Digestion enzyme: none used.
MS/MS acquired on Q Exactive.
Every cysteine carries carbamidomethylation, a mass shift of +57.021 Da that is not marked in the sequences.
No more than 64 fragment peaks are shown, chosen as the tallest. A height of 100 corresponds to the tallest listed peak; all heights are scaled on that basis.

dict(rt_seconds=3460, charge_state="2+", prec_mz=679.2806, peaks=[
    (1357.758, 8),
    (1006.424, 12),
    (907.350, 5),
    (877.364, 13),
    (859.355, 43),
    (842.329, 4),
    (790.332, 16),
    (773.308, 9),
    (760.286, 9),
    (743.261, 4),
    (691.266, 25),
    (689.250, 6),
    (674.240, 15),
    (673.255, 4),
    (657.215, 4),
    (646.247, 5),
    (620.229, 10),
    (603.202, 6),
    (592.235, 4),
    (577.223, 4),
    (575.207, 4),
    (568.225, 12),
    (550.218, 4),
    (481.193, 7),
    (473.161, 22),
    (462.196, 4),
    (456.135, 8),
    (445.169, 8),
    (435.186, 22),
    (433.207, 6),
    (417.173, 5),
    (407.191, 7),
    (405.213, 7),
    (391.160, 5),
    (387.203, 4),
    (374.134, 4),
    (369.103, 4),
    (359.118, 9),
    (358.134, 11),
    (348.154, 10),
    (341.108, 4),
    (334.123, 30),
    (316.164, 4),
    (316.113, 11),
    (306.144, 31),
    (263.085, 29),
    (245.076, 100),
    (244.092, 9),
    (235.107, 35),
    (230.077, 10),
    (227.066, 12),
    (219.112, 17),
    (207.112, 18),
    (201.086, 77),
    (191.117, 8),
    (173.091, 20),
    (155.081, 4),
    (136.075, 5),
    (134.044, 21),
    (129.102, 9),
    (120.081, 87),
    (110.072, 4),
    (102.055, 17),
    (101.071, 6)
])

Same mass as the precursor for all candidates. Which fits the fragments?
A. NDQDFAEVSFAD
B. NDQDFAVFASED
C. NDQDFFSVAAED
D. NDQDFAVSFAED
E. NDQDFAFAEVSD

D fits best.

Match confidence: high, 99%
Fragment assignments: 101.071 (Q immonium), 102.055 (E immonium), 120.081 (F immonium), 134.044 (y1), 173.091 (int AE-CO), 191.117 (int FA-CO), 201.086 (int AE), 207.112 (int SF-CO), 219.112 (int FA), 230.077 (b2), 235.107 (int SF), 244.092 (int DQ), 245.076 (y2-H2O), 263.085 (y2), 306.144 (int SFA), 316.113 (y3-H2O), 334.123 (y3), 341.108 (b3-NH3), 348.154 (int FAE), 358.134 (b3), 359.118 (int DQD), 391.160 (int QDF), 405.213 (int FAVS), 433.207 (int DFAV), 435.186 (int SFAE), 445.169 (a4), 456.135 (b4-NH3), 462.196 (int QDFA), 473.161 (b4), 481.193 (y4), 550.218 (y5-H2O), 568.225 (y5), 592.235 (a5), 603.202 (b5-NH3), 620.229 (b5), 673.255 (b6-H2O), 674.240 (b6-NH3), 691.266 (b6), 773.308 (b7-NH3), 790.332 (b7), 859.355 (b8-H2O), 877.364 (b8), 1006.424 (b9-H2O)